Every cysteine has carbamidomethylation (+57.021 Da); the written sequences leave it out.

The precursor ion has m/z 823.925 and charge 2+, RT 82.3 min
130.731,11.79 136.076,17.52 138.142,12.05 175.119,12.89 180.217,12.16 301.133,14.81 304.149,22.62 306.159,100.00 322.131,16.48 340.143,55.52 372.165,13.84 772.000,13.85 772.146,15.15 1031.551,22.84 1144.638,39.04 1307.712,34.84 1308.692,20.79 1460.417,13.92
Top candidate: MAHYLEK[Propionyl]ALLDMR [0.35]
Neutral mass: 1645.835 Da
Fragment annotation:
m/z 306.159: y(2)
m/z 340.143: b(3)
m/z 1144.638: y(9)
m/z 1307.712: y(10)
m/z 1031.551: y(8)
m/z 136.076: immonium Y
m/z 322.131: b(3)-18
m/z 372.165: internal-AHY
m/z 175.119: y(1)

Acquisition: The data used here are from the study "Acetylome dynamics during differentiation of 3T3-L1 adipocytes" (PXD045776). Sample source (organism): Mus musculus. Conditions of this sample: strain: 3T3-L1; material: differentiating adipocyte cells; extract: acetyl-lysine peptide immunoaffinity enrichment. The digestion used trypsin. MS used: Q Exactive HF.